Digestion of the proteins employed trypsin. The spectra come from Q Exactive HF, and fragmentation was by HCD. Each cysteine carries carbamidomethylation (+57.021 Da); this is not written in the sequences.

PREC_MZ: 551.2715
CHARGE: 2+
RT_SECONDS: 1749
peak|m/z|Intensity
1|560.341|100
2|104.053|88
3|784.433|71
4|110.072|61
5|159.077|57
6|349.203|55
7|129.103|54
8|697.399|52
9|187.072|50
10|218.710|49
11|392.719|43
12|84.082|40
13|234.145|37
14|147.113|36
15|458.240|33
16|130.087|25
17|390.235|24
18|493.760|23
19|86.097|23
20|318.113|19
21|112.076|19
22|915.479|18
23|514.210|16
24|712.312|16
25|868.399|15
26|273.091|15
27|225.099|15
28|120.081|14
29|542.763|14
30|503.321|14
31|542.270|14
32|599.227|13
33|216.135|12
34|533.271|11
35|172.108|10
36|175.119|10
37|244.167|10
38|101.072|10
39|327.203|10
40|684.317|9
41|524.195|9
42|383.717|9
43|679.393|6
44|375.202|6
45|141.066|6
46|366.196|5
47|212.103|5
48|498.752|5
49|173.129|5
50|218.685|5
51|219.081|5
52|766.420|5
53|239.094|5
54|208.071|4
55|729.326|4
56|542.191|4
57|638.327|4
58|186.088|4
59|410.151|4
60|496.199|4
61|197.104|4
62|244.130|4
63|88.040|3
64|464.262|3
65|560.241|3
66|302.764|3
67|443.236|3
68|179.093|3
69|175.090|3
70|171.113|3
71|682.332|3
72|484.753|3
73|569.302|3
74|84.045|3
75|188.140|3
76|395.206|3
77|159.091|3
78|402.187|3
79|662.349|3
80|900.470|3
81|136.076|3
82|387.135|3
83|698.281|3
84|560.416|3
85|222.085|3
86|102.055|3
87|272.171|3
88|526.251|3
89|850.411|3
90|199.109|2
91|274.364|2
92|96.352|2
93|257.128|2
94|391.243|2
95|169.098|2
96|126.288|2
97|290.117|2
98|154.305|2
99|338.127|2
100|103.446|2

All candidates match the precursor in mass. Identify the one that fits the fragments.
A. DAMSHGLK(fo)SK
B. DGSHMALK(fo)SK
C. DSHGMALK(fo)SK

A, namely DAMSHGLK(fo)SK.

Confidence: 90%
Identified fragments: 147.11 [y1 +K] | 234.15 [y2 +S] | 390.24 [y3 +K(fo)] | 503.32 [y4 +L] | 560.34 [y5 +G] | 697.40 [y6 +H] | 349.20 [y6(2+)] | 784.43 [y7 +S] | 392.72 [y7(2+)] | 915.48 [y8 +M] | 458.24 [y8(2+)] | 493.76 [y9(2+) +A] | 187.07 [b2 +DA] | 318.11 [b3 +M] | 599.23 [b6 +SHG] | 712.31 [b7 +L] | 868.40 [b8 +K(fo)] | 129.10 [y1-H2O] | 130.09 [y1-NH3] | 216.14 [y2-H2O] | 679.39 [y6-H2O] | 766.42 [y7-H2O] | 383.72 [y7-H2O(2+)] | 484.75 [y9-H2O(2+)] | 387.14 [b4-H2O] | 524.20 [b5-H2O] | 88.04 [a1] | 159.08 [a2] | 290.12 [a3] | 684.32 [a7] | 542.27 [precursor-H2O(2+)] | 542.76 [precursor-NH3(2+)] | 171.11 [int GL] | 197.10 [int SH-CO] | 219.08 [int MS] | 225.10 [int SH] | 244.13 [int K(fo)S] | 327.20 [int GLK(fo)] | 395.21 [int SHGL] | 464.26 [int HGLK(fo)] | 84.08 [Imm-K-NH3] | 86.10 [Imm-L/I] | 104.05 [Imm-M] | 110.07 [Imm-H]